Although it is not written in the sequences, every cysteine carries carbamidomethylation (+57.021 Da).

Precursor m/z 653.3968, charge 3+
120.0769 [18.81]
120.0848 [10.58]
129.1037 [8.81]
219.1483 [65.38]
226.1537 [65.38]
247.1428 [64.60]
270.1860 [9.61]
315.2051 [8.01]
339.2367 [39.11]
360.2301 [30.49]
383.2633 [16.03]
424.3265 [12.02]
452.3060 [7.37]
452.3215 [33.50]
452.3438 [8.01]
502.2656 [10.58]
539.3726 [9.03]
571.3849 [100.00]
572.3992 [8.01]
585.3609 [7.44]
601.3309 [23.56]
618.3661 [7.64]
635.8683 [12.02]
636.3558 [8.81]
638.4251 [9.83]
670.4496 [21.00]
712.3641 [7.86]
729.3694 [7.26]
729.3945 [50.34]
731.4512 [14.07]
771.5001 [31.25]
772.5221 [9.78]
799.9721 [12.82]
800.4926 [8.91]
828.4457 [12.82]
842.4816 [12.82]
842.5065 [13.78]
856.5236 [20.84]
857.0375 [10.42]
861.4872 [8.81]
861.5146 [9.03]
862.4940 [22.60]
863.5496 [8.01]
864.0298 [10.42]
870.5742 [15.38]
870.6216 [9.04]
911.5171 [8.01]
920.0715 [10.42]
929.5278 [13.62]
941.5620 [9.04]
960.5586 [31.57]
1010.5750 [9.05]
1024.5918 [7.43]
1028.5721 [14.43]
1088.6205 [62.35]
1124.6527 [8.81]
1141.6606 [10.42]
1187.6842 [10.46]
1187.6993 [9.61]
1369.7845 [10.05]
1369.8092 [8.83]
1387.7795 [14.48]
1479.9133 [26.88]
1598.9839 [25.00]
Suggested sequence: FVLPKFEVQVTVPKIIT
Certainty: high
Mods: none; Calculated monoisotopic mass: 1957.1652 Da; Precursor error: +1.7 ppm; Share of listed intensity explained: 57%; Backbone bonds with an ion: 9 of 16; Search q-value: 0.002; Organism: Homo sapiens; Observed mass: 1957.169 Da
Marked peaks:
120.0769 [18.81] ?
120.0848 [10.58] ?
129.1037 [8.81] ?
219.1483 [65.38] a2
226.1537 [65.38] internal PK
247.1428 [64.60] b2
270.1860 [9.61] ?
315.2051 [8.01] ?
339.2367 [39.11] ?
360.2301 [30.49] b3
383.2633 [16.03] ?
424.3265 [12.02] ?
452.3060 [7.37] ?
452.3215 [33.50] internal PKII
452.3438 [8.01] ?
502.2656 [10.58] internal PKFE
539.3726 [9.03] ?
571.3849 [100.00] y5
572.3992 [8.01] ?
585.3609 [7.44] ?
601.3309 [23.56] ?
618.3661 [7.64] ?
635.8683 [12.02] b11-H2O^2
636.3558 [8.81] b11-NH3^2
638.4251 [9.83] ?
670.4496 [21.00] y6
712.3641 [7.86] ?
729.3694 [7.26] ?
729.3945 [50.34] internal PKFEVQ
731.4512 [14.07] ?
771.5001 [31.25] y7
772.5221 [9.78] ?
799.9721 [12.82] y14^2
800.4926 [8.91] ?
828.4457 [12.82] ?
842.4816 [12.82] ?
842.5065 [13.78] ?
856.5236 [20.84] y15^2
857.0375 [10.42] ?
861.4872 [8.81] b7
861.5146 [9.03] ?
862.4940 [22.60] ?
863.5496 [8.01] ?
864.0298 [10.42] ?
870.5742 [15.38] y8
870.6216 [9.04] ?
911.5171 [8.01] ?
920.0715 [10.42] b16^2
929.5278 [13.62] ?
941.5620 [9.04] ?
960.5586 [31.57] b8
1010.5750 [9.05] ?
1024.5918 [7.43] ?
1028.5721 [14.43] ?
1088.6205 [62.35] b9
1124.6527 [8.81] ?
1141.6606 [10.42] ?
1187.6842 [10.46] b10
1187.6993 [9.61] ?
1369.7845 [10.05] b12-H2O
1369.8092 [8.83] ?
1387.7795 [14.48] b12
1479.9133 [26.88] ?
1598.9839 [25.00] ?

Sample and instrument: This one is from Homo sapiens. Conditions of this sample: material: citrate plasma; extract: peptides (anion exchange enrichment, C18 SPE); clinical group: SARS-CoV-2 negative control. No enzymatic digestion preceded the measurement of these peptides. Mass spectrometer: Q Exactive Plus.